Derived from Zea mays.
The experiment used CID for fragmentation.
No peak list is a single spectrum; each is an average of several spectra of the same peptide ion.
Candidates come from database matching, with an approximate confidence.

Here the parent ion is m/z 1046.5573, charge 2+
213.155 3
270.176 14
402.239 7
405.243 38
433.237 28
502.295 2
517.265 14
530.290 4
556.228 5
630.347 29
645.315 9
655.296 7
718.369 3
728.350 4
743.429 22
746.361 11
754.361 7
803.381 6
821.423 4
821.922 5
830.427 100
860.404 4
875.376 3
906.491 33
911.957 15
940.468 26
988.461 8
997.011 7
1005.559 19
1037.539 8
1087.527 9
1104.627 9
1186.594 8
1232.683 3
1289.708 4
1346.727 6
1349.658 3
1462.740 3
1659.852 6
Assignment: VLGYPDTGGQVVYILDQVR
Confidence: 0.99
Modifications: none
Calculated mass: 2091.1001 Da
Matched intensity: 97%
Backbone bonds with an ion: 16 of 18
Residues the ladder does not order: Q17-R19
Ions assigned: y3 (402.239) | y4 (517.265) | y5 (630.347) | y6 (743.429) | y7 (906.491) | y8 (1005.559) | y9 (1104.627) | y10 (1232.683) | y11 (1289.708) | y12 (1346.727) | y15 (1659.852) | y15^2 (830.427) | y16^2 (911.957) | y17^2 (940.468) | y18^2 (997.011) | b2 (213.155) | b3 (270.176) | b4 (433.237) | b5 (530.290) | b6 (645.315) | b7 (746.361) | b8 (803.381) | b9 (860.404) | b10 (988.461) | b11 (1087.527) | b12 (1186.594) | b13 (1349.658) | b14 (1462.740) | y15-H2O^2 (821.423) | y15-NH3^2 (821.922) | b7-H2O (728.350) | a4 (405.243) | a5 (502.295) | a7 (718.369) | precursor-H2O^2 (1037.539) | int PDTGGQ (556.228)